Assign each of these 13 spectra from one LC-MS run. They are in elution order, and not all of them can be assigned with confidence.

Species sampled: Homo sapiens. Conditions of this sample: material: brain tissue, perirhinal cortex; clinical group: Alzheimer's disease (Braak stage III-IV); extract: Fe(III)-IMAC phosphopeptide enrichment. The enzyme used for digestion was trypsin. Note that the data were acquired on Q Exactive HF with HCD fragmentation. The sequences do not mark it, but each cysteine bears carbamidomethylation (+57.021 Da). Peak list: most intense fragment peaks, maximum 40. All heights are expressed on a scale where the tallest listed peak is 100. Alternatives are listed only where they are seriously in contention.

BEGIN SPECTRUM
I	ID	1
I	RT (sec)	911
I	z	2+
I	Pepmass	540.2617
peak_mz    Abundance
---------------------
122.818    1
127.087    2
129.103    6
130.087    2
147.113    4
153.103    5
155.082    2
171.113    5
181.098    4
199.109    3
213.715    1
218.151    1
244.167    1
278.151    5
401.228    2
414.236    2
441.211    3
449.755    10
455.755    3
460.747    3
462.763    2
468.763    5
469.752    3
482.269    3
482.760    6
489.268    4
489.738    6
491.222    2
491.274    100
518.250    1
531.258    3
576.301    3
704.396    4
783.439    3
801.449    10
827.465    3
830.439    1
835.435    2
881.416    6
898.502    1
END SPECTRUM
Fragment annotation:
| m/z | ion |
|---|---|
| 491.274 | p-H3PO4 2+ |
| 449.755 | y9 2+ |
| 801.449 | y8 |
| 129.103 | y1-H2O |
| 278.151 | b3-H3PO4 |
| 181.098 | b2-H3PO4 |
| 704.396 | y7 |
| 147.113 | y1 |
| 489.268 | y5 |
| 783.439 | y8-H2O |
| 531.258 | p-H2O 2+ |
| 576.301 | y6 |
| 835.435 | b9-H3PO4 |
| 401.228 | y8 2+ |
| 130.087 | y1-NH3 |
| 218.151 | y2 |
| 898.502 | y9 |
Best match: T(+79.97)PPKSPSSAK, 99%
Chemical formula: C43H75N12O18P; Observed mass: 1078.509 Da

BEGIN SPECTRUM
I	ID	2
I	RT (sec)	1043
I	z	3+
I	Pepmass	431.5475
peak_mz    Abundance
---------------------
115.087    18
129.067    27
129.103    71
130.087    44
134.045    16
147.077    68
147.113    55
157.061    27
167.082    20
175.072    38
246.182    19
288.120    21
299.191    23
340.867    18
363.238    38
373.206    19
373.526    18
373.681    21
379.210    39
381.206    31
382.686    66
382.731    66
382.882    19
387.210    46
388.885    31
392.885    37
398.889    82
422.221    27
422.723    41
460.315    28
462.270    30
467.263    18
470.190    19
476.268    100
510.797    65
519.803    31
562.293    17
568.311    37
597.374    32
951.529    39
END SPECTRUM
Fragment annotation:
| m/z | ion |
|---|---|
| 398.889 | p-H3PO4 3+ |
| 129.103 | y1-H2O |
| 147.077 | a2 |
| 510.797 | y9-H3PO4 2+ |
| 147.113 | y1 |
| 130.087 | y1-NH3 |
| 175.072 | b2 |
| 363.238 | y6 2+ |
| 597.374 | y5 |
| 462.270 | y8-H3PO4 2+ |
| 460.315 | y4 |
| 157.061 | b2-H2O |
| 299.191 | y5 2+ |
| 246.182 | y2 |
| 470.190 | b5-H3PO4 |
| 373.526 | y9 3+ |
Best match: SSPT(+79.97)DKHTLVK, 75%; or SS(+79.97)PTDKHTLVK, 15%; or S(+79.97)SPTDKHTLVK, 5%
Observed mass: 1291.621 Da

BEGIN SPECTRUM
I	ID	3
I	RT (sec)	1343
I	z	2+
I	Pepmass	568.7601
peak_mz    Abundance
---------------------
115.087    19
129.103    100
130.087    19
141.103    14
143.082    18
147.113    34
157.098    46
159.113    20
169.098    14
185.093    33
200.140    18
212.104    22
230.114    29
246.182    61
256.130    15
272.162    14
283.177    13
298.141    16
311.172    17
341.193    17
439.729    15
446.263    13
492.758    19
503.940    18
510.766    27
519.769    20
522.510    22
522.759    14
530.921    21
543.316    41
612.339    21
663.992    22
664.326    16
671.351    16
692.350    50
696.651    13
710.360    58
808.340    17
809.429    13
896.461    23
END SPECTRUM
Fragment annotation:
| m/z | ion |
|---|---|
| 710.360 | y6-H3PO4 |
| 230.114 | b3 |
| 896.461 | y8-H3PO4 |
| 212.104 | b3-H2O |
| 519.769 | p-H3PO4 2+ |
| 115.087 | a2 |
| 143.082 | b2 |
| 311.172 | b4-H2O |
| 808.340 | y6 |
| 809.429 | y7-H3PO4 |
Best match: AASVSS(+79.97)LHER, 70%; or AASVS(+79.97)SLHER, 20%
Observed mass: 1135.506 Da

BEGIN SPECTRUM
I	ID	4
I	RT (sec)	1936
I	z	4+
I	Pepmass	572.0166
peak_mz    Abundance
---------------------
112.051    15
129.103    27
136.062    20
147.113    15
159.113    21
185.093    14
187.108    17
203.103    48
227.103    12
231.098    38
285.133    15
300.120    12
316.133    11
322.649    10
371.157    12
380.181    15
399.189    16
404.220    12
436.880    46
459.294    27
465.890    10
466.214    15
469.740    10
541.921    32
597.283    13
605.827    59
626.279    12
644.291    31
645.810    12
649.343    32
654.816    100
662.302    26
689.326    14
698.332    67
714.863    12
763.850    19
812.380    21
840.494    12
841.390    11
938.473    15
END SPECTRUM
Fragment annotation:
| m/z | ion |
|---|---|
| 654.816 | y12 2+ |
| 698.332 | y13 2+ |
| 605.827 | y12-H3PO4 2+ |
| 203.103 | a2 |
| 436.880 | y12 3+ |
| 231.098 | b2 |
| 649.343 | y13-H3PO4 2+ |
| 541.921 | y15 3+ |
| 644.291 | b7-H2O |
| 129.103 | y1-H2O |
| 459.294 | y4 |
| 662.302 | b7 |
| 812.380 | y15 2+ |
| 159.113 | SV-CO internal |
| 763.850 | y14 2+ |
| 187.108 | SV internal |
| 399.189 | b4-H2O |
| 147.113 | y1 |
| 938.473 | y8 |
| 185.093 | SP internal |
| 689.326 | y13-H2O 2+ |
| 597.283 | y11-H2O 2+ |
| 300.120 | b3-H2O |
| 645.810 | y12-H2O 2+ |
| 714.863 | y14-H3PO4 2+ |
| 840.494 | y8-H3PO4 |
| 227.103 | PE internal |
| 371.157 | SPEG internal |
| 316.133 | PMS internal |
| 465.890 | y13 3+ |
| 469.740 | y8 2+ |
Best match: TESVTSGPMSPEGSPSKS(+79.97)PSKK, 70%; or TESVTSGPMSPEGSPS(+79.97)KSPSKK, 15%
Observed mass: 2284.037 Da

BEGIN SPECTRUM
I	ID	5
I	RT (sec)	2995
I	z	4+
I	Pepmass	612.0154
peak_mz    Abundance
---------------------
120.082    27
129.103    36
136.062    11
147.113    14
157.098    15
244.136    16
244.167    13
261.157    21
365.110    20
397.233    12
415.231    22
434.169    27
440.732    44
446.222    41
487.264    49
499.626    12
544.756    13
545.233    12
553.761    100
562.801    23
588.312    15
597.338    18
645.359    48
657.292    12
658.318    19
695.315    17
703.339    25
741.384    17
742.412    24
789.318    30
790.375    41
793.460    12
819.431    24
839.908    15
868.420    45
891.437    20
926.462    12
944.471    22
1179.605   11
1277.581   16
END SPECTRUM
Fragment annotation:
| m/z | ion |
|---|---|
| 487.264 | y4 |
| 789.318 | b14-H2O 2+ |
| 120.082 | imm. F |
| 703.339 | y6 |
| 658.318 | b6 |
| 244.136 | y4 2+ |
| 588.312 | y5 |
| 657.292 | b12-H3PO4 2+ |
| 545.233 | b5 |
Best match: ERDSGLEDGRES(+79.97)PSFDTPSQR, 85%
Chemical formula: C95H150N31O43P; Observed mass: 2444.032 Da

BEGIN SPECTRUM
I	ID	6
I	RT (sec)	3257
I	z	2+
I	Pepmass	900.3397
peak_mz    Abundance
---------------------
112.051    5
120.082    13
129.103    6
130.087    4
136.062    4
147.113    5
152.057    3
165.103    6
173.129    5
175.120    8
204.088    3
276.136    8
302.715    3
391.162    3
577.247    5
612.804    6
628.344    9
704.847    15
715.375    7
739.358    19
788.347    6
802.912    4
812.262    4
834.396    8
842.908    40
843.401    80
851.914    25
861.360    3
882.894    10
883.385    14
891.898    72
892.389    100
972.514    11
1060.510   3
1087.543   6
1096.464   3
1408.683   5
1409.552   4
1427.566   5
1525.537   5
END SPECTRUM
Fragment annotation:
| m/z | ion |
|---|---|
| 120.082 | imm. F |
| 276.136 | b2 |
| 129.103 | y1-H2O |
| 147.113 | y1 |
| 577.247 | y5 |
| 130.087 | y1-NH3 |
| 861.360 | y8-H3PO4 |
| 391.162 | b3 |
Best match: FQDSEFSS(+79.97)SQGEDEK, 35%; or FQDSEFSSS(+79.97)QGEDEK, 25%; or FQDSEFS(+79.97)SSQGEDEK, 25%
Observed mass: 1798.665 Da

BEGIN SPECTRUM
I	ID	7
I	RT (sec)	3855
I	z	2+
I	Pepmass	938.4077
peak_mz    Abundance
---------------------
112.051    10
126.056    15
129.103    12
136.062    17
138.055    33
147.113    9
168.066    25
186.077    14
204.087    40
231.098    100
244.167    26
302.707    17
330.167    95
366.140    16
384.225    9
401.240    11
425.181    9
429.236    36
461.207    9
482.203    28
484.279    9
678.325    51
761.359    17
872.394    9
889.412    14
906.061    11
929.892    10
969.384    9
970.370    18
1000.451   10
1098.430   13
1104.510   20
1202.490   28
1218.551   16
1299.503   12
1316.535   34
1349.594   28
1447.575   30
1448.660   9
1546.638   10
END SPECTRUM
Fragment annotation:
| m/z | ion |
|---|---|
| 231.098 | b2 |
| 330.167 | b3 |
| 678.325 | y6 |
| 429.236 | b4 |
| 1316.535 | y11 |
| 1447.575 | y12 |
| 1202.490 | y10 |
| 1349.594 | y12-H3PO4 |
| 482.203 | y4 |
| 244.167 | y2 |
| 1104.510 | y10-H3PO4 |
| 970.370 | y8-NH3 |
| 761.359 | b7 |
| 1218.551 | y11-H3PO4 |
| 889.412 | b8 |
| 1098.430 | y9-NH3 |
| 129.103 | y1-H2O |
| 1299.503 | y11-NH3 |
| 401.240 | a4 |
| 1546.638 | y13 |
| 1000.451 | b9-NH3 |
| 929.892 | p-NH3 2+ |
| 147.113 | y1 |
| 969.384 | y8-H2O |
| 425.181 | y3 |
| 384.225 | y4-H3PO4 |
| 1448.660 | y13-H3PO4 |
Best match: TEVVMNSQQT(+79.97)PVGT(+79.97)PK, 98%
Chemical formula: C72H124N20O32P2S; Observed mass: 1874.801 Da

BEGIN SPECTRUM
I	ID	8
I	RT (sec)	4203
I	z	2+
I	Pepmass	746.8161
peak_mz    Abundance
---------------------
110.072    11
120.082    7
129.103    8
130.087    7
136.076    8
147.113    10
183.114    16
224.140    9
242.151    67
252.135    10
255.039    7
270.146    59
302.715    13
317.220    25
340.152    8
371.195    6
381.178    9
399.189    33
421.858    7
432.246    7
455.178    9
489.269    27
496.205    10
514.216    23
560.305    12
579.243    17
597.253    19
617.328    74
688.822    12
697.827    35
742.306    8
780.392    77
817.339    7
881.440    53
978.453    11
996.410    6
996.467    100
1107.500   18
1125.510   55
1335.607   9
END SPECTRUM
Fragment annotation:
| m/z | ion |
|---|---|
| 996.467 | y10 |
| 780.392 | y8 |
| 617.328 | y7 |
| 270.146 | b3-H3PO4 |
| 1125.510 | y11 |
| 881.440 | y9 |
| 697.827 | p-H3PO4 2+ |
| 399.189 | b4-H3PO4 |
| 489.269 | y5 |
| 317.220 | y3 |
| 514.216 | b5-H3PO4 |
| 1107.500 | y11-H2O |
| 560.305 | y6 |
| 978.453 | y10-H2O |
| 147.113 | y1 |
| 129.103 | y1-H2O |
| 136.076 | imm. Y |
| 130.087 | y1-NH3 |
| 255.039 | b2 |
| 432.246 | y4 |
Best match: SS(+79.97)LEDTYGAGDGLK, 75%; or S(+79.97)SLEDTYGAGDGLK, 20%
Observed mass: 1491.618 Da

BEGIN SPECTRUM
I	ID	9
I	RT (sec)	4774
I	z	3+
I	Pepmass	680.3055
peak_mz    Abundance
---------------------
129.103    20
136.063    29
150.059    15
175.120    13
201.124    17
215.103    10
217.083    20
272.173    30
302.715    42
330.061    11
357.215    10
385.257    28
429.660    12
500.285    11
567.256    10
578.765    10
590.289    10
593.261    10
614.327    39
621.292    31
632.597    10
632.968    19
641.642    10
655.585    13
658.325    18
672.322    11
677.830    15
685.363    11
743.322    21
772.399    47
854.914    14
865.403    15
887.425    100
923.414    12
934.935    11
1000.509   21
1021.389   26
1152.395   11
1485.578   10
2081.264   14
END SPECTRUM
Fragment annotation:
| m/z | ion |
|---|---|
| 887.425 | y8 |
| 772.399 | y7 |
| 614.327 | y5 |
| 272.173 | y2 |
| 385.257 | y3 |
| 1021.389 | b9-H2O |
| 743.322 | b7-H3PO4 |
| 1000.509 | y9 |
| 217.083 | TD internal |
| 175.120 | y1 |
| 500.285 | y4 |
| 685.363 | y6 |
| 215.103 | b2 |
Best match: (+42.01)-ATDDKTS(+79.97)PTLDSANDLPR, 80%; or (+42.01)-ATDDKT(+79.97)SPTLDSANDLPR, 15%
Observed mass: 2037.895 Da

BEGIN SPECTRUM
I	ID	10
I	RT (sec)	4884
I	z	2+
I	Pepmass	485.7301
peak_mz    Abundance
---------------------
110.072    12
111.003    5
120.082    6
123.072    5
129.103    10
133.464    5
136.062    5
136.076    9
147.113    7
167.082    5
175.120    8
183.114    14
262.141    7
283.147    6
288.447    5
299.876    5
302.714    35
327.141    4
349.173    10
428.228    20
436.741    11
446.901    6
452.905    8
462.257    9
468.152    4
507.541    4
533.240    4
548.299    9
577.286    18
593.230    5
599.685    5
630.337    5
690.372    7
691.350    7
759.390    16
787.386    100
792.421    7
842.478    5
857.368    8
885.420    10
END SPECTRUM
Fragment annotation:
| m/z | ion |
|---|---|
| 577.286 | y5 |
| 759.390 | y7-H3PO4 |
| 183.114 | b2-H3PO4 |
| 436.741 | p-H3PO4 2+ |
| 349.173 | y3 |
| 129.103 | y1-H2O |
| 462.257 | y4 |
| 857.368 | y7 |
| 147.113 | y1 |
| 690.372 | y6 |
| 262.141 | y2 |
Best match: LS(+79.97)IDLSDK, 99%
Chemical formula: C38H68N9O18P; Observed mass: 969.446 Da

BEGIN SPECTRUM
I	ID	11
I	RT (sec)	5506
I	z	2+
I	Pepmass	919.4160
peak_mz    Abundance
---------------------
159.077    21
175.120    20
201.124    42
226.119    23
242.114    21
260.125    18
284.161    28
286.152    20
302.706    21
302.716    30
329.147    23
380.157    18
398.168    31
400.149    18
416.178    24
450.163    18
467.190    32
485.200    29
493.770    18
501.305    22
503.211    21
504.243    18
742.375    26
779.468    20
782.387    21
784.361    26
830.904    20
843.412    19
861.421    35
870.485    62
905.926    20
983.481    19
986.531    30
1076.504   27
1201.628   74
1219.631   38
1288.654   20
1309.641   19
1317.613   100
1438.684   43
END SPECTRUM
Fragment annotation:
| m/z | ion |
|---|---|
| 1317.613 | y12 |
| 1438.684 | b15 |
| 201.124 | y2-H3PO4 |
| 1219.631 | y12-H3PO4 |
| 1076.504 | y9 |
| 416.178 | b5-H2O |
| 329.147 | b4-H2O |
| 159.077 | b2 |
| 503.211 | b6-H2O |
| 242.114 | b3-H2O |
| 1309.641 | b14 |
| 260.125 | b3 |
| 400.149 | y3 |
Best match: SATSSSPGSPLHSLETS(+79.97)L, 85%
Chemical formula: C73H121N20O33P; Observed mass: 1836.817 Da

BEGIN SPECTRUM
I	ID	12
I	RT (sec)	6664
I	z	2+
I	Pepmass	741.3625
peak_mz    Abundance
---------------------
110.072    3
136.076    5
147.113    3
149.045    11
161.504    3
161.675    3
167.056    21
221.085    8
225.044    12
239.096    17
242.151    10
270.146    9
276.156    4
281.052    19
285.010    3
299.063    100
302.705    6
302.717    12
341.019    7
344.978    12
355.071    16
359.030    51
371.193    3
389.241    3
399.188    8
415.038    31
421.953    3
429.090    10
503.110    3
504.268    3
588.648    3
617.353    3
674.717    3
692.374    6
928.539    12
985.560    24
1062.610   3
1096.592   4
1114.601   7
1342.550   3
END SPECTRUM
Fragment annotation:
| m/z | ion |
|---|---|
| 985.560 | y9 |
| 928.539 | y8 |
| 270.146 | b3-H3PO4 |
| 399.188 | b4-H3PO4 |
| 1114.601 | y10 |
| 692.374 | p-H3PO4 2+ |
| 276.156 | y2 |
| 1096.592 | y10-H2O |
| 147.113 | y1 |
| 389.241 | y3 |
| 617.353 | y5 |
| 504.268 | y4 |
Best match: S(+79.97)SLEGPTILDIEK, 65%; or SS(+79.97)LEGPTILDIEK, 35%
Observed mass: 1480.710 Da

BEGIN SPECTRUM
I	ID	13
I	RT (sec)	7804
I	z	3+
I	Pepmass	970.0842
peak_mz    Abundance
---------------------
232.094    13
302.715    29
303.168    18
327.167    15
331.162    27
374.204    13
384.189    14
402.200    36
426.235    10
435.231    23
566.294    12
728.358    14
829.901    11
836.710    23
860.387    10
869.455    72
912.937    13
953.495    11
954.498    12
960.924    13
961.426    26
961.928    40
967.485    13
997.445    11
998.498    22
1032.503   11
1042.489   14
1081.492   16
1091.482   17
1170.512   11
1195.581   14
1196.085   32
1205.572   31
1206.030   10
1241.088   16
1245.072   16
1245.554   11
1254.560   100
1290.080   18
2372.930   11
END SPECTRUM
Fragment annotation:
| m/z | ion |
|---|---|
| 869.455 | y7 |
| 435.231 | y7 2+ |
| 998.498 | y8 |
| 997.445 | b10-NH3 |
| 426.235 | b5 |
Best match: AGSPLCNSNLQDS(+79.97)EEDIEPSYSLFR, 55%
Observed mass: 2907.231 Da